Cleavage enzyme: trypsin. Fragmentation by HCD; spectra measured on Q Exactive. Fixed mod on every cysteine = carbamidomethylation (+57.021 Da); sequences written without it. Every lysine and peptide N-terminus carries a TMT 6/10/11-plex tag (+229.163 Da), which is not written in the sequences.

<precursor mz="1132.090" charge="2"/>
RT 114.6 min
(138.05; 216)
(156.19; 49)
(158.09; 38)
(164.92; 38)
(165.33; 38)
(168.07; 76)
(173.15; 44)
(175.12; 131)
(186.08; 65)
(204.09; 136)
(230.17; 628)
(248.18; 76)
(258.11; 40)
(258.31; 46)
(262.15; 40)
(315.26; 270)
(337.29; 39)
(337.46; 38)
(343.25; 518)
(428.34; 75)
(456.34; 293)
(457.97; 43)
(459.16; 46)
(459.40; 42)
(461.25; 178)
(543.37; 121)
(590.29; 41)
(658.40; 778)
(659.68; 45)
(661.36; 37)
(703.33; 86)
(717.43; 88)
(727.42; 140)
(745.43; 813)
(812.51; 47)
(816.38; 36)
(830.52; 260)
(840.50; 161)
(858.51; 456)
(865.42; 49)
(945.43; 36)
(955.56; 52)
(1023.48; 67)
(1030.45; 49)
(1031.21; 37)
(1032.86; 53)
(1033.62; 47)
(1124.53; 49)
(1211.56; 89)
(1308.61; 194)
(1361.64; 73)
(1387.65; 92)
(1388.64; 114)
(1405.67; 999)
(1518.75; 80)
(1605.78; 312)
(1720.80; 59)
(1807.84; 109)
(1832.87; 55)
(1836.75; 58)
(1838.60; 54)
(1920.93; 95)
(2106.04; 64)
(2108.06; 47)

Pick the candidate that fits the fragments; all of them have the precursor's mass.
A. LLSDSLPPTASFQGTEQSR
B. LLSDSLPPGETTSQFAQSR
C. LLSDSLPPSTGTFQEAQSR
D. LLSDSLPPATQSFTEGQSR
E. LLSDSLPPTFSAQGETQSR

C; LLSDSLPPSTGTFQEAQSR. Matching the b and y ions to the spectrum gives 18 for A, 19 for B, 23 for C, 18 for D and 18 for E.

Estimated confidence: near certain
Peaks accounted for: {"158.09": "y1-NH3", "175.12": "y1", "230.17": "intact tag", "258.11": "int QE", "262.15": "y2", "315.26": "a1", "343.25": "b1", "428.34": "a2", "456.34": "b2", "461.25": "y4", "543.37": "b3", "590.29": "y5", "658.40": "b4", "703.33": "y13(2+)", "717.43": "a5", "727.42": "b5-H2O", "745.43": "b5", "830.52": "a6", "840.50": "b6-H2O", "858.51": "b6", "865.42": "y7", "955.56": "b7", "1023.48": "y9", "1124.53": "y10", "1211.56": "y11", "1308.61": "y12", "1387.65": "y13-H2O", "1388.64": "y13-NH3", "1405.67": "y13", "1518.75": "y14", "1605.78": "y15", "1720.80": "y16", "1807.84": "y17", "1920.93": "y18"}